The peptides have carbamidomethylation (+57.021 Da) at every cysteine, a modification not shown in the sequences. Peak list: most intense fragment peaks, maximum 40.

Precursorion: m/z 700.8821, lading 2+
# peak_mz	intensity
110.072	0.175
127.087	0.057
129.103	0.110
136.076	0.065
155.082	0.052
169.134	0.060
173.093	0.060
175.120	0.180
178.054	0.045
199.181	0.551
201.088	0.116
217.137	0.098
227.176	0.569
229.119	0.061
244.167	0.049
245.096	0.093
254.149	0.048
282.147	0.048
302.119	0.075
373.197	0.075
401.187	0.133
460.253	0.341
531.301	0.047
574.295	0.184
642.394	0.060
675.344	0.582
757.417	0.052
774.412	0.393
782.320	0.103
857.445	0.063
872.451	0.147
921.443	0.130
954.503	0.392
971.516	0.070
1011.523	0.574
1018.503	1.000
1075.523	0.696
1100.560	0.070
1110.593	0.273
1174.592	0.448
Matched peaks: y1 at 175.120; y4 at 460.253; y5 at 574.295; y6 at 675.344; y7 at 774.412; y8 at 921.443; y9 at 1018.503; y10 at 1075.523; y11 at 1174.592; b2 at 227.176; y8-CH4SO at 857.445; y9-CH4SO at 954.503; y10-CH4SO at 1011.523; y11-CH4SO at 1110.593; a2 at 199.181; internal-GP-CO at 127.087; internal-GP at 155.082; internal-PM[+15.9949] at 245.096; internal-VGP at 254.149; internal-GPM[+15.9949] at 302.119; internal-VGPM[+15.9949] at 401.187
Call: LIVGPM[+15.9949]VTNPSTR - confident, 99%
Theoretical neutral mass: 1399.7493 Da; Precursor mass error: +0.2 ppm; Explained intensity: 82%; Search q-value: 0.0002; Measured neutral mass: 1399.750 Da; Order taken from the database: P10-T12

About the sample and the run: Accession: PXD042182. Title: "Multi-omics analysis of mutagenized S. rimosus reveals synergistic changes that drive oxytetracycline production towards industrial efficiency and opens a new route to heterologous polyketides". Taxon: Streptomyces rimosus subsp. rimosus. Sample conditions: material: cells. Digested with trypsin. Instrument used: Q Exactive HF. The peak lists were processed by MaxQuant, which moves fragments of known charge to their 1+ m/z.